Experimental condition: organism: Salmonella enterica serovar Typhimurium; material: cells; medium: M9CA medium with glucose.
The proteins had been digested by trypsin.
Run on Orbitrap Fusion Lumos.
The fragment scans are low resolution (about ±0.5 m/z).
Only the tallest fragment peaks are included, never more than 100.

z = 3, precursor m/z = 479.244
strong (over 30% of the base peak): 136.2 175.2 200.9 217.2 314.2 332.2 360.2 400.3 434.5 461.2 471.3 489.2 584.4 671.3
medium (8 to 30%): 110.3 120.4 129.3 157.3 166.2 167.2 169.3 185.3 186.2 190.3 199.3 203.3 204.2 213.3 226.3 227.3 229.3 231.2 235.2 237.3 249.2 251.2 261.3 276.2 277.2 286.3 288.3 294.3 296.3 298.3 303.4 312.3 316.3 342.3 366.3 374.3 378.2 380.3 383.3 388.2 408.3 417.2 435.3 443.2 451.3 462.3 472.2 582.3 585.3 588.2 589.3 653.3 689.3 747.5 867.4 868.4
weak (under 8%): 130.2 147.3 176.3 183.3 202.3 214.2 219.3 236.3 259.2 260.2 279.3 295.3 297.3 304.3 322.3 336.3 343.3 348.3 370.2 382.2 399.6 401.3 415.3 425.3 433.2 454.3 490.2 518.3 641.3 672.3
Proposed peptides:
* (+26.02)-EGFEVTYLAPQR [85%]
Modifications: an acetaldehyde adduct on the N-terminus
Explained intensity: 43%
Bond coverage: 8 of 11
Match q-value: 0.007
Neutral mass: 1434.710 Da
Order taken from the database: E1-F3, P10-Q11
Matched peaks:
175.2 → y1
400.3 → y3
200.9 → y3++
471.3 → y4
584.4 → y5
747.5 → y6
374.3 → y6++
360.2 → b3
489.2 → b4
588.2 → b5
689.3 → b6
382.2 → y3-H2O
383.3 → y3-NH3
454.3 → y4-NH3
671.3 → b6-H2O
336.3 → b6-H2O++
332.2 → a3
461.2 → a4
136.2 → immonium Y
401.3 → y3 iso1
472.2 → y4 iso1
490.2 → b4 iso1
585.3 → y5 iso1
672.3 → b6-H2O iso1